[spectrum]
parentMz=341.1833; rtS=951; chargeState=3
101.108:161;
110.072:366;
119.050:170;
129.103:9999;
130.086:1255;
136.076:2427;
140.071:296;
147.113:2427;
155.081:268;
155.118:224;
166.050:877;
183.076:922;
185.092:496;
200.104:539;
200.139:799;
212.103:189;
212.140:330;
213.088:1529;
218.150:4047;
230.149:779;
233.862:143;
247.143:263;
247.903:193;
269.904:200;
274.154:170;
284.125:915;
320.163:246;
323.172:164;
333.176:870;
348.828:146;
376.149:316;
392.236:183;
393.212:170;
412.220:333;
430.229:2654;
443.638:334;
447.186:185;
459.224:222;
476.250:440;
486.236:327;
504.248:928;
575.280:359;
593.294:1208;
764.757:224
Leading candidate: AQTKYPDAK
Assignment confidence: 0.99
Molecular formula: C45H72N12O15
Calculated monoisotopic mass: 1020.5240 Da
Precursor error: +4.0 ppm
Share of listed intensity explained: 86%
Bond coverage: 6 of 8
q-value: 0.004
Source protein: ABC transporter substrate-binding protein PnrA-like domain-containing protein (HMPREF9195_00118, A0AA87THL6)
Location: 113-121
Neutral mass: 1020.528 Da
Order taken from the database: A1-Q2, T3-K4
Explained peaks:
immonium K: 101.108
y1-18: 129.103
y1-17: 130.086
immonium Y: 136.076
y1: 147.113
b2-17: 183.076
int(PD-28): 185.092
b2: 200.104
y2-18: 200.139
int(TK-18): 212.140
int(PD): 213.088
y2: 218.150
int(TK): 230.149
b3-17: 284.125
y3: 333.176
int(YPD): 376.149
int(TKY): 393.212
b4-17: 412.220
y4: 430.229
int(YPDA): 447.186
int(KYPD): 504.248
b5-17: 575.280
y5: 593.294

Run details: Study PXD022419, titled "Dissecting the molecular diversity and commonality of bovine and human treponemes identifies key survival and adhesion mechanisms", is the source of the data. The sample: material: cell pellet. For digestion, trypsin was used. Instrument: Q Exactive.